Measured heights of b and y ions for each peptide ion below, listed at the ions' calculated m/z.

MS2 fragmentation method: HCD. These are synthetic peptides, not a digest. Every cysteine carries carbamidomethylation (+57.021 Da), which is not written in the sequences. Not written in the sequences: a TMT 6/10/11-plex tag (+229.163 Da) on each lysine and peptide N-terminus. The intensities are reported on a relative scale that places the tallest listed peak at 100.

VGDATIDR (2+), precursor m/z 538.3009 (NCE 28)
175.119=68 (y1)
290.146=2 (y2)
329.239=12 (b1)
386.260=4 (b2)
501.287=100 (b3)
572.324=7 (b4)
575.315=87 (y5)
673.372=8 (b5)
690.342=3 (y6)
747.363=12 (y7)
786.456=7 (b6)
901.483=37 (b7)

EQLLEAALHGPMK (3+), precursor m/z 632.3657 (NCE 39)
302.688=3 (y3(2+))
359.213=5 (b1)
376.276=30 (y1)
399.728=39 (y5(2+))
456.270=2 (y6(2+))
487.271=9 (b2)
507.316=7 (y2)
600.355=24 (b3)
604.369=58 (y3)
617.853=5 (b9(2+))
646.364=6 (b10(2+))
661.390=100 (y4)
713.440=18 (b4)
798.449=17 (y5)
842.482=27 (b5)
911.533=3 (y6)
913.519=30 (b6)
982.571=2 (y7)
984.556=47 (b7)
1053.608=2 (y8)
1097.640=17 (b8)

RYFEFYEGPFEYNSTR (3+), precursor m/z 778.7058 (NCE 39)
175.119=45 (y1)
193.639=9 (b1(2+))
275.171=3 (b2(2+))
276.167=11 (y2)
348.705=5 (b3(2+))
363.199=17 (y3)
386.271=19 (b1)
413.226=100 (b4(2+))
477.242=27 (y4)
486.761=59 (b5(2+))
507.238=10 (y8(2+))
568.292=42 (b6(2+))
632.814=44 (b7(2+))
640.305=71 (y5)
661.324=51 (b8(2+))
696.403=8 (b3)
709.851=13 (b9(2+))
769.348=60 (y6)
783.385=11 (b10(2+))
825.446=35 (b4)
847.906=14 (b11(2+))
916.416=44 (y7)
972.514=25 (b5)
1013.469=27 (y8)
1070.490=56 (y9)
1135.577=7 (b6)
1199.533=19 (y10)
1264.620=12 (b7)
1321.641=9 (b8)
1362.596=4 (y11)

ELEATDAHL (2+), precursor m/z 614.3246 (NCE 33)
269.161=100 (y2)
340.198=39 (y3)
359.213=16 (b1)
455.225=4 (y4)
472.297=11 (b2)
548.777=45 (b8(2+))
556.273=3 (y5)
601.339=25 (b3)
627.310=3 (y6)
672.377=16 (b4)
773.424=7 (b5)
869.436=2 (y8)
888.451=90 (b6)
959.488=85 (b7)

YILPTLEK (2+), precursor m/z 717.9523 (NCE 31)
376.276=16 (y1)
393.234=32 (b1)
408.755=1 (y5(2+))
505.318=10 (y2)
506.318=50 (b2)
618.402=8 (y3)
619.402=72 (b3)
719.450=4 (y4)
816.503=100 (y5)
817.502=17 (b5)
929.587=33 (y6)
930.586=10 (b6)
1042.671=20 (y7)
1059.629=10 (b7)

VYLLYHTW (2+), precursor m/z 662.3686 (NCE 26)
205.097=3 (y1)
306.145=19 (y2)
329.239=5 (b1)
443.204=14 (y3)
492.302=3 (b2)
509.800=61 (b6(2+))
560.324=99 (b7(2+))
605.386=12 (b3)
606.267=4 (y4)
718.470=43 (b4)
719.351=1 (y5)
881.533=100 (b5)
995.499=3 (y7)
1018.592=21 (b6)
1119.640=1 (b7)

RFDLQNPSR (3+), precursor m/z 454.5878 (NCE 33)
175.119=36 (y1)
180.106=6 (y3(2+))
193.639=5 (b1(2+))
262.151=3 (y2)
324.687=100 (b3(2+))
359.204=26 (y3)
381.229=6 (b4(2+))
473.247=22 (y4)
502.280=46 (b6(2+))
550.806=8 (b7(2+))
594.322=11 (b8(2+))
601.305=8 (y5)
648.367=3 (b3)
714.389=32 (y6)
889.509=3 (b5)
976.485=2 (y8)
1003.552=2 (b6)

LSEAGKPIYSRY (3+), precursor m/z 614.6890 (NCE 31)
182.081=4 (y1)
338.182=3 (y2)
343.254=20 (b1)
425.214=6 (y3)
430.286=8 (b2)
522.826=100 (b6(2+))
559.329=21 (b3)
571.353=4 (b7(2+))
578.340=5 (y7(2+))
588.278=7 (y4)
606.851=17 (y8(2+))
627.895=65 (b8(2+))
630.366=8 (b4)
642.369=42 (y9(2+))
687.387=5 (b5)
701.362=3 (y5)
706.890=11 (y10(2+))
709.426=34 (b9(2+))
750.406=80 (y11(2+))
752.942=34 (b10(2+))
798.414=50 (y6)

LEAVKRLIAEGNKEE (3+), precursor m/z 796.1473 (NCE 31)
148.060=2 (y1)
343.254=36 (b1)
472.297=40 (b2)
500.334=4 (b5(2+))
543.334=7 (b3)
578.384=49 (b6(2+))
634.361=9 (y3)
634.926=22 (b7(2+))
642.402=7 (b4)
691.468=53 (b8(2+))
694.391=11 (y10(2+))
726.987=27 (b9(2+))
748.404=4 (y4)
791.508=100 (b10(2+))
805.425=45 (y5)
820.019=9 (b11(2+))
873.020=7 (y11(2+))
877.040=5 (b12(2+))
922.554=5 (y12(2+))
934.468=5 (y6)
958.073=27 (y13(2+))
999.660=4 (b5)
1005.505=16 (y7)
1022.594=31 (y14(2+))
1118.589=5 (y8)
1231.673=5 (y9)

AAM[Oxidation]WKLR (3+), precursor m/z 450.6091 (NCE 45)
175.119=100 (y1)
288.203=14 (y2)
301.207=67 (b1)
323.234=4 (y3(2+))
372.244=86 (b2)
416.274=11 (y4(2+))
519.280=8 (b3)
588.354=14 (b6(2+))
645.461=8 (y3)
831.540=5 (y4)
978.576=1 (y5)